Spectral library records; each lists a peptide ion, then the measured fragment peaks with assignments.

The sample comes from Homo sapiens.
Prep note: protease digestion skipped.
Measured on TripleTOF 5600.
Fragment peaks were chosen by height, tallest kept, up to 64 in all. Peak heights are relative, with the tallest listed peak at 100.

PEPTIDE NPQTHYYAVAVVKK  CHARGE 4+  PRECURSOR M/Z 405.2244
    (110.076) 14
    (120.084) 8
    (125.074) 10
    (129.105) 51
    (136.079) 61
    (143.121) 11
    (147.116) 10
    (171.115) 10
    (195.079) 8 b2-NH3
    (228.172) 25
    (235.109) 7
    (257.200) 11 y2-H2O
    (270.184) 9 int(VAV)
    (275.209) 39 y2
    (299.142) 15
    (306.111) 18
    (327.136) 7
    (341.222) 10 int(AVAV)
    (350.150) 8
    (357.751) 10 y7++
    (374.278) 57 y3
    (379.211) 8
    (386.210) 13
    (464.230) 7 int(PQTH)
    (473.346) 49 y4
    (513.212) 9
    (516.221) 7
    (544.209) 15
    (544.226) 13
    (544.385) 77 y5
    (582.253) 10
    (627.283) 18
    (636.281) 9
    (643.454) 17 y6
    (676.278) 10
    (707.284) 21
    (714.488) 14 y7
    (719.316) 10
    (747.313) 12
    (762.354) 8
    (790.341) 17
    (790.360) 8 int(PQTHYY)
    (861.387) 31
    (861.403) 7
    (870.332) 15
    (877.545) 20 y8
    (941.373) 26
    (969.420) 7
    (975.425) 8
    (975.436) 19 b8
    (1040.445) 9
    (1040.596) 7
    (1040.622) 6 y9
    (1074.500) 7 b9
    (1278.729) 11 y11
    (1389.757) 29 y12-NH3
    (1416.765) 9
    (1432.680) 29
    (1503.836) 100 y13
    (1523.806) 76
    (1545.757) 35
    (1583.832) 81
    (1600.860) 29
    (1612.693) 13
How sure: 0.99